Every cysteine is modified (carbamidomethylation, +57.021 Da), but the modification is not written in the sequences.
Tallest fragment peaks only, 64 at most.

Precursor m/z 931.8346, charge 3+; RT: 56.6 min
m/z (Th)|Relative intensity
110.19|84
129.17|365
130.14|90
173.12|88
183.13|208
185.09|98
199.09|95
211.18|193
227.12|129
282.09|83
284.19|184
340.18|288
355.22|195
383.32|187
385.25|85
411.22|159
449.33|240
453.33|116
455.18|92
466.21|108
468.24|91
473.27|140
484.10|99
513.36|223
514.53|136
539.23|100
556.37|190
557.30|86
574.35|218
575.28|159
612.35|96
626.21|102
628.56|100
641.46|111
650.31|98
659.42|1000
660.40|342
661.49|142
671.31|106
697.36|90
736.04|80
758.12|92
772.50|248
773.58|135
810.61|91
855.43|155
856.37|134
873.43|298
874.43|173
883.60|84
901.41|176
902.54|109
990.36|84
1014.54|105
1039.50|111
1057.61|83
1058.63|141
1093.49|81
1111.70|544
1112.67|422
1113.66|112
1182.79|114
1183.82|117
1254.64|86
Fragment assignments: b2 or y1-H2O at 129.17; y4 at 449.33; b5 at 473.27; y10^2 or b6-H2O at 556.37; b6 at 574.35; y6-H2O at 641.46; y6 at 659.42; y6 iso1 at 660.40; b7 or b14^2 at 671.31; y7 at 772.50; y7 iso1 at 773.58; b9-H2O at 855.43; b9 at 873.43; b9 iso1 at 874.43; y9 at 1014.54; b11-H2O at 1039.50; b11 at 1057.61; y10 at 1111.70; y10 iso1 at 1112.67; y11 at 1182.79
Proposed peptide: AGSKETPTTPSPEGVTAAPLEIPISSKK, 99%
Modified residues: none
Molecular formula: C122H205N31O43
Precursor mass error: +0.4 ppm
Share of listed intensity explained: 49%
Bonds covered: 10 of 27
Order not shown by the fragments: A1-E5, P7-T9, P10-S11, P12-A17, L20-E21, P23-I24, S25-K28

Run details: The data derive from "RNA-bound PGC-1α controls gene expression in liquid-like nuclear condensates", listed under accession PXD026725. Sampled organism(s): Mus musculus. enzyme=trypsin. Fragments were measured at unit resolution, so match them within 0.5 m/z.